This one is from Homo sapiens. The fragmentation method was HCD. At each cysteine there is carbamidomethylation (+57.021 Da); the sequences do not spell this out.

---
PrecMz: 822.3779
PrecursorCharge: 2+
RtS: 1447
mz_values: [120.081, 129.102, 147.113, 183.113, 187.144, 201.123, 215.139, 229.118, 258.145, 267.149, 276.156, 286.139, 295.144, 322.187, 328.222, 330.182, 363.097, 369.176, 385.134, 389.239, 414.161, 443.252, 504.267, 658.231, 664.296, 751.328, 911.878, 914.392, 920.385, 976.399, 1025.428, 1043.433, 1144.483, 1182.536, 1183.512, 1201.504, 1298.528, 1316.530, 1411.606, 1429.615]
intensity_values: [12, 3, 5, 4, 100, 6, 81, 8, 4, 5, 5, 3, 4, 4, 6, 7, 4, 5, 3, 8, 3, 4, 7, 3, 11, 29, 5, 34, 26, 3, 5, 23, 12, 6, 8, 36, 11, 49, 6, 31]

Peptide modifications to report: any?
No modifications to list.

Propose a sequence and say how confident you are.
TLLDGTEYSCDLEK 99%

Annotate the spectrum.
187.14 [a2] | 215.14 [b2] | 1316.53 [y11] | 1201.50 [y10] | 914.39 [y7] | 1429.62 [y12] | 751.33 [y6] | 1043.43 [y8] | 1144.48 [y9] | 664.30 [y5] | 1298.53 [y11-H2O] | 389.24 [y3] | 229.12 [internal LD] | 504.27 [y4] | 201.12 [internal LD-CO] | 1411.61 [y12-H2O] | 328.22 [b3] | 1025.43 [y8-H2O] | 276.16 [y2] | 147.11 [y1] | 443.25 [b4] | 363.10 [internal SCD] | 258.15 [y2-H2O] | 129.10 [y1-H2O] | 286.14 [internal LDG]

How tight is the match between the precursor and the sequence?
Theory gives m/z 822.3771; the error is then +1.0 ppm.

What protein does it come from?
Band 4.1-like protein 2 (EPB41L2, O43491), residues 223 to 236.

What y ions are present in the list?
y1, y2, y3, y4, y5, y6, y7, y8, y9, y10, y11 and y12.

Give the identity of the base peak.
The peak at m/z 187.144 is a2: the first 2 residues (TL), charge 1+, minus CO.